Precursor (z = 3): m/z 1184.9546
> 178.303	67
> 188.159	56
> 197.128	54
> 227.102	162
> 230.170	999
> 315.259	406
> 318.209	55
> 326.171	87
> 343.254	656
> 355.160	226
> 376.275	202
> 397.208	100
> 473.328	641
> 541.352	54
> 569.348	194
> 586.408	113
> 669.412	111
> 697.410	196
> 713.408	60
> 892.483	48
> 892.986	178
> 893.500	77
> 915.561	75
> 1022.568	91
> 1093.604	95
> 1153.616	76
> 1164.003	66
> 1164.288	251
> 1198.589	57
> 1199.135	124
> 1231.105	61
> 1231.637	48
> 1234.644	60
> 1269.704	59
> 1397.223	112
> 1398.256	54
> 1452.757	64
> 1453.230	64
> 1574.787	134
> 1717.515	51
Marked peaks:
y1	376.28
y2	473.33
y3	586.41
y6	915.56
y9	1269.70
y10^2	713.41
b1	343.25
b3	569.35
b4	697.41
b7	1022.57
b8	1093.60
a1	315.26
a3	541.35
a4	669.41
internal PV	197.13
internal PE	227.10
internal PVE	326.17
internal PEQ	355.16
internal PVEA	397.21
tag ion	230.17
Best hit: [TMT6plex]-LPEQPVEAPSEIADSSM[Oxidation]TRPQESLELPK[TMT6plex]
Probability: 0.90
Next best: none close
PTMs: a TMT 6/10/11-plex tag on the N-terminus, oxidation on M17 and a TMT 6/10/11-plex tag on K28 | Monoisotopic mass: 3551.8435 Da | Matched intensity: 73% | Backbone bonds with an ion: 11 of 27 | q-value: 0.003 | Protein: Protein SON (Son, Q9QX47) | Observed mass: 3551.842 Da

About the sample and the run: The study's record names Homo sapiens and Mus musculus. Conditions of this sample: method: TMT isobaric labelling, high pH reversed-phase fractionation, nanoLC-MS/MS DDA; fraction: fraction 10. Proteolysis was carried out with trypsin. Fragmentation: HCD.